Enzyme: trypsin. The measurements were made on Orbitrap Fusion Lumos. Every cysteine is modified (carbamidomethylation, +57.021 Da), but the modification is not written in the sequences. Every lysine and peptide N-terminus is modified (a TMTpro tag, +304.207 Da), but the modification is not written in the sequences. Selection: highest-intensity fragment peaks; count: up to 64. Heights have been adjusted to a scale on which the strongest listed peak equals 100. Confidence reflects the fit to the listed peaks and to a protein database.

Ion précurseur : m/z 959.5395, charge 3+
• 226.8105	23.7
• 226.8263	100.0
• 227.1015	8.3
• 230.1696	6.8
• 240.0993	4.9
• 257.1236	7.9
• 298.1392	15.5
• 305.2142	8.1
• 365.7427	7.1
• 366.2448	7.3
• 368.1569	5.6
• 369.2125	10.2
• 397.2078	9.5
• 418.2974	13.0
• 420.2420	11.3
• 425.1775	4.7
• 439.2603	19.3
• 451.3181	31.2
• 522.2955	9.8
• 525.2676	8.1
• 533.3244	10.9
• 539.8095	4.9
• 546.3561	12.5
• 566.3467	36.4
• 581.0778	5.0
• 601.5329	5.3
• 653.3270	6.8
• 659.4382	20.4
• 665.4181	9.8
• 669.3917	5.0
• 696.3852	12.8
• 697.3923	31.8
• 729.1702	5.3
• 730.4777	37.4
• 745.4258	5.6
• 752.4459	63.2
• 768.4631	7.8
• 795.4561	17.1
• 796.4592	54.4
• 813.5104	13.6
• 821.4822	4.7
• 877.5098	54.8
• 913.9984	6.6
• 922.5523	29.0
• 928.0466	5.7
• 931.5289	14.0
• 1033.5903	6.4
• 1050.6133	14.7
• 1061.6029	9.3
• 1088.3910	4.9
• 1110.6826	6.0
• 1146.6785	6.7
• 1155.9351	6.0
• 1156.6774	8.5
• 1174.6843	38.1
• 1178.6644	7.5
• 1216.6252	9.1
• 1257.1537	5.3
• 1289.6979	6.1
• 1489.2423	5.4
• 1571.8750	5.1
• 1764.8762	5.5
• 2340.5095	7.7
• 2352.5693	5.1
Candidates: {"LQLAM[Oxidation]PSLPEAVQQQGISVDK": "99%"}
PTMs: oxidation on M5; Elemental formula: C114[13C]14H216N28[15N]4O39S; Calculated monoisotopic mass: 2875.5974 Da; Mass error: -0.3 ppm; Intensity explained: 51%; Cleavages seen: 14 of 20; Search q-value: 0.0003
Ion assignments: 451.3181 = y1, 566.3467 = y2, 665.4181 = y3, 752.4459 = y4, 922.5523 = y6, 1050.6133 = y7, 1178.6644 = y8, 418.2974 = b1, 546.3561 = b2, 659.4382 = b3, 730.4777 = b4, 877.5098 = b5, 1061.6029 = b7, 1174.6843 = b8, 1033.5903 = y7-NH3, 1289.6979 = y9-NH3, 813.5104 = b5-CH4SO, 1110.6826 = b8-CH4SO, 1156.6774 = b8-H2O, 1146.6785 = a8, 227.1015 = PE internal, 257.1236 = QQ internal, 298.1392 = PEA internal, 397.2078 = PEAV internal, 525.2676 = PEAVQ internal, 653.3270 = PEAVQQ internal, 305.2142 = whole tag